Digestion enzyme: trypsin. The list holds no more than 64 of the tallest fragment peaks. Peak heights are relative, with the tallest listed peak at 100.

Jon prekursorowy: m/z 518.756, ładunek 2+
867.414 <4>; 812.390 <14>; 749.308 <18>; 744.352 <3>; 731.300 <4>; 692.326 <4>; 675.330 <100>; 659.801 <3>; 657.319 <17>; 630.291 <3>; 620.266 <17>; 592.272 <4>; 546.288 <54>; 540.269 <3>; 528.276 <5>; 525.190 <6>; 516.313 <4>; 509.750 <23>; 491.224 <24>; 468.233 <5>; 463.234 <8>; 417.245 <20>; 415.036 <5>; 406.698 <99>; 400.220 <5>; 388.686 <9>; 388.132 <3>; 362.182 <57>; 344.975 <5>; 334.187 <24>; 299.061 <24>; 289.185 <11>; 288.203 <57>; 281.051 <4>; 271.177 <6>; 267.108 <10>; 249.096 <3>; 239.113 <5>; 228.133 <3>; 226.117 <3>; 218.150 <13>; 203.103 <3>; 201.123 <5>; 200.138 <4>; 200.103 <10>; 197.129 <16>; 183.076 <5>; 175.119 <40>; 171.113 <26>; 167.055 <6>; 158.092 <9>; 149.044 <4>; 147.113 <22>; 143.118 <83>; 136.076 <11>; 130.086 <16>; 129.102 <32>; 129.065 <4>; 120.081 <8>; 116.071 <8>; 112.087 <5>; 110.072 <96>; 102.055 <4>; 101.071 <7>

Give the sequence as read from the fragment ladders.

The 2+ precursor ion, m/z 518.756, has neutral mass 1035.497 Da.

y ladder from the C-terminus, baseline water + proton = 19.018:
y1 175.119: +156.101 = R
y2 288.203: +113.084 = L/I
y3 417.245: +129.042 = E
y4 546.288: +129.043 = E
y5 675.330: +129.042 = E
y6 812.390: +137.060 = H
Final y -> MH+: 224.11 = a stretch that the mass alone does not identify

b ions in order from the N-terminus, measured from a proton (1.007):
b 362.182: +361.175 = a stretch that the mass alone does not identify
b 491.224: +129.042 = E
b 620.266: +129.042 = E
b 749.308: +129.042 = E
Step from the final b ion to the whole peptide (MH+ - H2O): 269.19 = a gap that may be L/I + R (this step gives no order)

These singly charged ions give only part of the sequence: {224.11}HEEELR. Read L as L or I.

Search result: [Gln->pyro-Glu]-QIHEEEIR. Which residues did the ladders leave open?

Gap 224.11 -> [Gln->pyro-Glu]-QI (224.116)
Its calculated mass is 1035.499 Da, and the precursor gives 1035.497.

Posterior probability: 99%
Assignments:
* 101.071 = imm Q
* 102.055 = imm E
* 110.072 = imm H
* 112.087 = imm R-17
* 158.092 = y1-17
* 175.119 = y1
* 197.129 = a2
* 239.113 = internal HE-28
* 249.096 = internal HE-18
* 267.108 = internal HE
* 271.177 = y2-17
* 288.203 = y2
* 334.187 = a3
* 362.182 = b3
* 388.132 = internal EEE
* 400.220 = y3-17
* 406.698 = y6(2+)
* 417.245 = y3
* 491.224 = b4
* 509.750 = precursor-18(2+)
* 525.190 = internal HEEE
* 528.276 = y4-18
* 546.288 = y4
* 592.272 = a5
* 620.266 = b5
* 657.319 = y5-18
* 675.330 = y5
* 731.300 = b6-18
* 749.308 = b6
* 812.390 = y6